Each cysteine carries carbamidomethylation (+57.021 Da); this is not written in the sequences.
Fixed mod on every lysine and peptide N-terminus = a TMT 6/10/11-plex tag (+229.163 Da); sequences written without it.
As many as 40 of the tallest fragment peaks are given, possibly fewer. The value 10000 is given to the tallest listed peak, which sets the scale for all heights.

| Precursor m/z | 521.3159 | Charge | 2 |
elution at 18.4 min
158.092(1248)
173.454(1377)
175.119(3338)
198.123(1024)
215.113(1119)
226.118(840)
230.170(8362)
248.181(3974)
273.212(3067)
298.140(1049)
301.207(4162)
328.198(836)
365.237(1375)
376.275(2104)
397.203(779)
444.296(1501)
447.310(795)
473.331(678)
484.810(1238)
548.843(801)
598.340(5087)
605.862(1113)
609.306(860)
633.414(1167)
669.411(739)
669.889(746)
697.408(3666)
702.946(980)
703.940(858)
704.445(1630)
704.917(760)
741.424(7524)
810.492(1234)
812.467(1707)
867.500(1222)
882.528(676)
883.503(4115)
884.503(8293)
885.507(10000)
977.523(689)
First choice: APAEVLGR (confident)
Elemental formula: C43[13C]4H81N12[15N]O13 | Calculated monoisotopic mass: 1040.6181 Da | Mass error: -0.9 ppm | Matched intensity: 46% | Bond coverage: 5 of 7 | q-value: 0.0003 | Residues the ladder does not order: P2-E4
Peak identities: y1-NH3+ (158.09), y1+ (175.12), y2-NH3+ (215.11), intact tag (230.17), a1+ (273.21), PAE internal (298.14), b1+ (301.21), y3-NH3+ (328.20), y4+ (444.30), b4+ (598.34), a5+ (669.41), b5+ (697.41), y7+ (741.42), b6+ (810.49)

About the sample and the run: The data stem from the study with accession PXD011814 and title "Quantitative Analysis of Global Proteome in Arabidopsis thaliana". Derived from Arabidopsis thaliana. Sample conditions: material: seedling. Protein digestion was performed with trypsin. Spectra were recorded on Q Exactive using HCD fragmentation.